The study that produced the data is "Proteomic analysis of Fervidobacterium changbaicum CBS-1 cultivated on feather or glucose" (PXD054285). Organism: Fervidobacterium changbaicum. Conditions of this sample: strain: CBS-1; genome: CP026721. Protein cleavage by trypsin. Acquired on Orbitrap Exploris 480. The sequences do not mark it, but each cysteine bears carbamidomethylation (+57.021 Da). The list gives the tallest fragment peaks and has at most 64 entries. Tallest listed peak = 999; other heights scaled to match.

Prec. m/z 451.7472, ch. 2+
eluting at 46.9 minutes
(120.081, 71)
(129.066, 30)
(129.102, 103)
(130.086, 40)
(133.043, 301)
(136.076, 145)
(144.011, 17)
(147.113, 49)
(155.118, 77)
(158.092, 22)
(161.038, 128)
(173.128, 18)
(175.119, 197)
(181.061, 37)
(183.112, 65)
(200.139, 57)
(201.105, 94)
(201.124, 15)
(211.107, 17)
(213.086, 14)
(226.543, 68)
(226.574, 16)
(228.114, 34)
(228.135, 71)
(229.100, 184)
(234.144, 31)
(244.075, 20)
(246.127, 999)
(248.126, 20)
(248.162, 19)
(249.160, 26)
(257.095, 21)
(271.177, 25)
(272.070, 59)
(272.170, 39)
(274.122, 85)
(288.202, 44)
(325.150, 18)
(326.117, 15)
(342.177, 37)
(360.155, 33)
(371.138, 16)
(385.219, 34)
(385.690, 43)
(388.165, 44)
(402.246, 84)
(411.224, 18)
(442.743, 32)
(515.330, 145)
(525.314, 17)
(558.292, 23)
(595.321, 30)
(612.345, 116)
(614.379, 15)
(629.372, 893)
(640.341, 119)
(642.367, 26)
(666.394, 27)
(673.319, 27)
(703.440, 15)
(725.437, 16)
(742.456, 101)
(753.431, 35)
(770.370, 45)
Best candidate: CINLNIR
Confidence: 99%
Modifications: only the fixed ones
Theoretical neutral mass: 901.4804 Da
Precursor error: -0.6 ppm
Protein: Diguanylate cyclase (CBS1_03215, A0ABX5QQU9)
Protein positions: 688-694
Taxon: Fervidobacterium changbaicum
Fragment annotation:
246.127	a2
629.372	y5
133.043	a1
175.119	y1
515.330	y4
612.345	y5-NH3
742.456	y6
274.122	b2
402.246	y3
228.135	int IN
200.139	int IN-CO
388.165	b3
288.202	y2
342.177	int NLN
385.219	y3-NH3
442.743	precursor-H2O++
271.177	y2-NH3
158.092	y1-NH3
371.138	b3-NH3
725.437	y6-NH3